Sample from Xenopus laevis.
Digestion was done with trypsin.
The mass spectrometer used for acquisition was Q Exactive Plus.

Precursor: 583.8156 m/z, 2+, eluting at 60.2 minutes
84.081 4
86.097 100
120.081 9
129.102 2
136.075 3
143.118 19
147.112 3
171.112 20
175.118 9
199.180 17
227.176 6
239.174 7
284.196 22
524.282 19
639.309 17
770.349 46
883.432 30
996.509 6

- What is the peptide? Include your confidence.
  GLLLMDTTFR
Estimated probability: 0.99
Alternative assignments: none in contention

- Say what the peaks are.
  imm(L/I) at 86.097 | imm(F) at 120.081 | a2 at 143.118 | b2 at 171.112 | y1 at 175.118 | int. LL-CO at 199.180 | int. LL at 227.176 | b3 at 284.196 | y4 at 524.282 | y5 at 639.309 | y6 at 770.349 | y7 at 883.432 | y8 at 996.509

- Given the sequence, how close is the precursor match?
  m/z (calc) = 583.8155; error = +0.1 ppm.